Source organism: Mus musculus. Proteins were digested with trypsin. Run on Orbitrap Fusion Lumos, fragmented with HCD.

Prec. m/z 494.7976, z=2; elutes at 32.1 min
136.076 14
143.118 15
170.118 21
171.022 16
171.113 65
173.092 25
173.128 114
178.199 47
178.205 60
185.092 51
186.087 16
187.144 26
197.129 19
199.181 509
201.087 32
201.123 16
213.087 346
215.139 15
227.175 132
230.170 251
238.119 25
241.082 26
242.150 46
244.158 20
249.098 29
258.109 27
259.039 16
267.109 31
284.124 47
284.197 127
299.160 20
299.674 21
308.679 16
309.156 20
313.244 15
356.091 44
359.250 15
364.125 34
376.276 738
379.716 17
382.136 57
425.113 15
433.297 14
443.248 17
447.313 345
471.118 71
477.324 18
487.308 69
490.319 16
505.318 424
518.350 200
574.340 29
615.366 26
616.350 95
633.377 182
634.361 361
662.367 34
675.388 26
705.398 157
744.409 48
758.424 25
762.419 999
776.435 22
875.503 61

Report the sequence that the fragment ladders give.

Precursor at m/z 494.7976 and 2+, hence neutral mass 987.581 Da.

Stepping through the y ions from the C-terminus, beginning from water plus a proton (19.018):
y1 376.276: +357.258 = K(+229.16)
y2 505.318: +129.042 = E
y3 634.361: +129.043 = E
y4 705.398: +71.037 = A
y5 762.419: +57.021 = G
y6 875.503: +113.084 = L/I
The whole peptide (MH+) lies 113.08 above the last y ion, matching L/I

b series read N-terminus first; origin at a proton (1.007):
b2 227.175: +226.168 = a mass that would fit L/I + L/I
b3 284.197: +57.022 = G

Peptide: LLGAEEK(tmt) | calculated mass: 987.580 Da. The steps do not tell L from I, so the letters chosen there are not shown by the ladders.

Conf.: 95%
Peak labels:
y1	376.276
y2	505.318
y3	634.361
y4	705.398
y5	762.419
y6	875.503
b2	227.175
b3	284.197
y1-NH3	359.250
y2-H2O	487.308
y3-H2O	616.350
y5-H2O	744.409
a2	199.181
int. LG-CO	143.118
int. LG	171.113
int. AE-CO	173.092
int. AE	201.087
int. LGA	242.150
int. GAE	258.109
cleaved tag	230.170